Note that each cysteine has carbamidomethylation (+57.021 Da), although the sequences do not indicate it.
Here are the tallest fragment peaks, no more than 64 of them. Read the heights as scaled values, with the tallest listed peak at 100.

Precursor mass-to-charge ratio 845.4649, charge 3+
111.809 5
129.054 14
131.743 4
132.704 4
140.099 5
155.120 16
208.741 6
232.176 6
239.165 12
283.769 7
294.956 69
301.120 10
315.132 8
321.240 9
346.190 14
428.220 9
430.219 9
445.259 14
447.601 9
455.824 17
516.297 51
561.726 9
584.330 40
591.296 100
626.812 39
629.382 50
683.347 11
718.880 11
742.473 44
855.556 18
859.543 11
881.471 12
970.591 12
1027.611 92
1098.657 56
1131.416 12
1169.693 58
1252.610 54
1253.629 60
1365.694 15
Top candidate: (+42.01)-LIRGGAAEQSGLIQAGDIILAVNGR
Probability correct: 0.60
Neutral mass: 2533.373 Da
Fragment ions:
111.809 5 unassigned
129.054 14 unassigned
131.743 4 unassigned
132.704 4 unassigned
140.099 5 unassigned
155.120 16 unassigned
208.741 6 unassigned
232.176 6 unassigned
239.165 12 unassigned
283.769 7 unassigned
294.956 69 unassigned
301.120 10 unassigned
315.132 8 unassigned
321.240 9 unassigned
346.190 14 unassigned
428.220 9 y4-NH3+
430.219 9 unassigned
445.259 14 y4+
447.601 9 unassigned
455.824 17 unassigned
516.297 51 y5+
561.726 9 unassigned
584.330 40 unassigned
591.296 100 unassigned
626.812 39 unassigned
629.382 50 y6+
683.347 11 unassigned
718.880 11 unassigned
742.473 44 unassigned
855.556 18 y8+
859.543 11 unassigned
881.471 12 unassigned
970.591 12 unassigned
1027.611 92 unassigned
1098.657 56 unassigned
1131.416 12 unassigned
1169.693 58 unassigned
1252.610 54 unassigned
1253.629 60 unassigned
1365.694 15 unassigned

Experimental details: The sample originates from Homo sapiens. The method of fragmentation was HCD.